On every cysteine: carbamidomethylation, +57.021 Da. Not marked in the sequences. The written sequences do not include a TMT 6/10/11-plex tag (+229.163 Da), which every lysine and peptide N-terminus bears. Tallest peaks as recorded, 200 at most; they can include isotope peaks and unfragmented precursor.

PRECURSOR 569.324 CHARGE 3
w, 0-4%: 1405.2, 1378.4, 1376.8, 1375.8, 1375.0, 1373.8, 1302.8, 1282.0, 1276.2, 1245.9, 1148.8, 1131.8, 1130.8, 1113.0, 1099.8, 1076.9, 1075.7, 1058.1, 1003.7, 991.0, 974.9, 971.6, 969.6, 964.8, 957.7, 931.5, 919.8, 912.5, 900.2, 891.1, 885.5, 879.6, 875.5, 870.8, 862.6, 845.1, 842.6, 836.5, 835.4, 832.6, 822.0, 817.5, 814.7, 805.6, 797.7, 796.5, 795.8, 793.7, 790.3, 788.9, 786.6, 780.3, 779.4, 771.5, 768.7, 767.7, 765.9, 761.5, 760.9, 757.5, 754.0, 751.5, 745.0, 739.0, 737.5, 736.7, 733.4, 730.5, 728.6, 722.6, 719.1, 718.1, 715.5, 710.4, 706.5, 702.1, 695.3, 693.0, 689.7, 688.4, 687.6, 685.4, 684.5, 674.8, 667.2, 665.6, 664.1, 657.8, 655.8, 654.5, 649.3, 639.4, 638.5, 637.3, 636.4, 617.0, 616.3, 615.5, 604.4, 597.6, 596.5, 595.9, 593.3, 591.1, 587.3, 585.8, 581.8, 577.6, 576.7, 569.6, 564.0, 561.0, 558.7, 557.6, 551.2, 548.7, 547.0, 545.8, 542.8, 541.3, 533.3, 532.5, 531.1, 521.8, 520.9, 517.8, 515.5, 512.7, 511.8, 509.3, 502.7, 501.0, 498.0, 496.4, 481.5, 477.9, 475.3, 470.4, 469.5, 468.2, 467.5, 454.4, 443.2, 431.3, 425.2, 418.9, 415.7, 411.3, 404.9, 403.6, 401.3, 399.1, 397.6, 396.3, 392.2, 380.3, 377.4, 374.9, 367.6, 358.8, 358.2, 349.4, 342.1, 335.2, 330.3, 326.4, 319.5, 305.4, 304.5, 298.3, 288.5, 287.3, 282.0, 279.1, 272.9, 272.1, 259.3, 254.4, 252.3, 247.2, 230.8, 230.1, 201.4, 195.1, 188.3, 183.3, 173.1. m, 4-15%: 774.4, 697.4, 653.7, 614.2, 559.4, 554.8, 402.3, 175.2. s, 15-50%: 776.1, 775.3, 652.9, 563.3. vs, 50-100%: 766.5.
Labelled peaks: y1 175.2 | b2 402.3 | b3 515.5 | prec-H2O³⁺ 563.3 | y12²⁺ 652.9 | b5-H2O 697.4 | b5 715.5 | b13²⁺ 766.5
Match: GDIVTVVSPALLDR, carrying a sodium ion in place of a proton (+21.982 Da) at an undetermined site
Estimated confidence: fairly high, 90%

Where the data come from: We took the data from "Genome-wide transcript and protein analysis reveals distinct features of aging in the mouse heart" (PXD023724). The sample derives from Mus musculus. Cross-sectional aging study of hearts from genetically diverse Diversity Outbred mice at 6, 12 and 18 months of age, combining transcriptome and TMT proteome data to find age-related changes and genetic loci modulating them. Ten mice of mixed age and sex were labelled per TMT 10-plex batch, and each batch was fractionated. Sample conditions: strain: Diversity Outbred; material: heart; mixed in run: 10 mice of ages 6, 12 and 18 months, both sexes. The peptides come from proteins digested with trypsin. Mass spectrometer Orbitrap Fusion, fragmentation CID. MS2 resolution: low (0.5 m/z tolerance).